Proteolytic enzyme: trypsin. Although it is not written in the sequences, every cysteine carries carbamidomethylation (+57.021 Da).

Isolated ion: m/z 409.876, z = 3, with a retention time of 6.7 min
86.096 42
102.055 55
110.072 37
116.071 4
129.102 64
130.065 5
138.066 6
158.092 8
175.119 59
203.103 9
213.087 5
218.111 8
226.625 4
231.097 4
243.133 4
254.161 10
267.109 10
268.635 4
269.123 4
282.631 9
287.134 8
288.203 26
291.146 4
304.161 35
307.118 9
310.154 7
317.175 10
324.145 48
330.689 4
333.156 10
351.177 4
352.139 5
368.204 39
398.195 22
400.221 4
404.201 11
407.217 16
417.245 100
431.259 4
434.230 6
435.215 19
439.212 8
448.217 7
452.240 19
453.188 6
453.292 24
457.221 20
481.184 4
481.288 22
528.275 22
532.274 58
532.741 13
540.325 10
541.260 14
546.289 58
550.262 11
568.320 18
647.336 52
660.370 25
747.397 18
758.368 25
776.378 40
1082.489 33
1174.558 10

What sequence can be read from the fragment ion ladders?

The precursor's neutral mass is 1226.606 Da, given m/z 409.876 and charge 3+.

Series: y; read from: C-terminus; start: water plus a proton (19.018):
y1 175.119: +156.101 = R
y2 304.161: +129.042 = E
y3 417.245: +113.084 = L/I
y4 546.289: +129.044 = E
y5 647.336: +101.047 = T
y6 776.378: +129.042 = E
Step from the last y ion to MH+: 451.24 = a stretch of undetermined residues

The steps fix <gap 451.24>ETELER, where a mass stands for residues that they leave open. I and L are not distinguished.

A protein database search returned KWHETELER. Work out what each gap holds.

KWH accounts for the 451.24 gap (calc. 451.233).
Whole peptide: calculated 1226.604 Da, measured 1226.606.

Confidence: 0.99
Annotated peaks:
y3 417.25
y1 175.12
y4 546.29
imm E 102.06
y5 647.34
WH internal 324.15
imm L/I 86.10
y6 776.38
imm H 110.07
y2 304.16
y8-NH3 1082.49
y6-H2O 758.37
y4-H2O 528.28
y7++ 457.22
b3 452.24
b3-NH3 435.22
y8-H2O++ 541.26
precursor-NH3+++ 404.20
y8++ 550.26
HE internal 267.11
b5-NH3++ 333.16
b4-NH3++ 282.63
ET-CO internal 203.10
b2++ 158.09
y2-NH3 287.13
b3-NH3++ 218.11
y7-H2O++ 448.22
WHE internal 453.19
b3-H2O 434.23
ET-H2O internal 213.09
b4++ 291.15
ET internal 231.10
b3++ 226.63
EL internal 243.13
y3-NH3 400.22